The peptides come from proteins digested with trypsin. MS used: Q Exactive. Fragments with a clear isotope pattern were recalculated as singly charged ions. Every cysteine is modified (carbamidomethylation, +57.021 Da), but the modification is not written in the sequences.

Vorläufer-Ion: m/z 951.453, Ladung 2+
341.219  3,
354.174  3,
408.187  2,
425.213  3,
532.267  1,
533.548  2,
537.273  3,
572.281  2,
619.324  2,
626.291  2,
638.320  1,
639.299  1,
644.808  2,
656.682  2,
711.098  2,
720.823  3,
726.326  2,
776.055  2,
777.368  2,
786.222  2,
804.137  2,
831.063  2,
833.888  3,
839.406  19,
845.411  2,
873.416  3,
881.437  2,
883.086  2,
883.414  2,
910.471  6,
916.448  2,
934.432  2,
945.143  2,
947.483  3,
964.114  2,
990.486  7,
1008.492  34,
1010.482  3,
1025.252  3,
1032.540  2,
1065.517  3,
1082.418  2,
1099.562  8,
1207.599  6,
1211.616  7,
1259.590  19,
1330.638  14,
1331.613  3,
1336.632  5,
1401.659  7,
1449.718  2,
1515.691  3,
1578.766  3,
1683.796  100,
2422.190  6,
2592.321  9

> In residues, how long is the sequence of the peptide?
Peptide length = 17 residues.

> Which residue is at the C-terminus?
Arginine [R].

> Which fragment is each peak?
[(354.17, "internal-PANA"), (425.21, "internal-PANAA"), (572.28, "b6"), (619.32, "y5"), (626.29, "b7-NH3"), (833.89, "y15-NH3^2"), (839.41, "y7"), (1099.56, "y9"), (1259.59, "y10"), (1330.64, "y11"), (1401.66, "y12"), (1515.69, "y13"), (1683.80, "y15")]

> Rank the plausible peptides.
AFPANAACFLGYELAMR [99%]

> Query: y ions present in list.
y5, y7, y9, y10, y11, y12, y13 and y15.

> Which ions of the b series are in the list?
b6.

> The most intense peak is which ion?
The peak at m/z 1683.796 is assigned to y15, which represents the last 15 residues (PANAACFLGYELAMR), charge 1+.

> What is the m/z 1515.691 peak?
You are looking at y13 at m/z 1515.691, which corresponds to the last 13 residues (NAACFLGYELAMR), charge 1+.